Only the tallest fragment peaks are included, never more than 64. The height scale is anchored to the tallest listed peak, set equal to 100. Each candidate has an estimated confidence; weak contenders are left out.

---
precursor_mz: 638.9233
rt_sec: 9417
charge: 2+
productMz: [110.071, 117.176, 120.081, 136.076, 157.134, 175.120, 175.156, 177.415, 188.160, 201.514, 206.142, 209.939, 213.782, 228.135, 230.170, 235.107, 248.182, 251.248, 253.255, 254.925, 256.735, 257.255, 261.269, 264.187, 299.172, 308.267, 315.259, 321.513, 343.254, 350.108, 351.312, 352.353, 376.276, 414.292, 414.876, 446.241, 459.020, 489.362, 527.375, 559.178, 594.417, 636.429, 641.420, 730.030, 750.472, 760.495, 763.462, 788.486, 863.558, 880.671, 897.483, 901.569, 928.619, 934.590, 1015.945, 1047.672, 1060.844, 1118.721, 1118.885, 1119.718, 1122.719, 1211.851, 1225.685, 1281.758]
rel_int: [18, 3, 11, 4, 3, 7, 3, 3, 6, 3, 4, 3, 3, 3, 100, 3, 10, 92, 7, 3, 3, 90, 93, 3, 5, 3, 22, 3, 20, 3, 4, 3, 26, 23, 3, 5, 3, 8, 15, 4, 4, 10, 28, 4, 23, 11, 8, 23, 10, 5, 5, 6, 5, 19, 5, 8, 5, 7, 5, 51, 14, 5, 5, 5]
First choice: (tmt)-IALNFIK(tmt)
Conf.: 0.50
Other possibilities: (tmt)-IAINFLK(tmt) (0.50)
Leucine and isoleucine cannot be told apart here.
What each peak is (top candidate):
120.081  immonium F
230.170  whole tag
299.172  int. ALN
315.259  a1
343.254  b1
376.276  y1
414.292  b2
446.241  int. ALNF
489.362  y2
527.375  b3
636.429  y3
641.420  b4
750.472  y4
760.495  a5
788.486  b5
863.558  y5
901.569  b6
934.590  y6

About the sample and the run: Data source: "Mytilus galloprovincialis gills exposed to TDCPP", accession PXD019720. Sample origin: Mytilus galloprovincialis. The sample: run type: fraction series; material: gills; mixed conditions: control, solvent control (acetone) and TDCPP 10 µg/L at 7 and 28 days; extract: high pH reversed-phase peptide fraction; fraction: fraction 8. The proteins underwent trypsin digestion. The instrument in this experiment was LTQ Orbitrap Elite.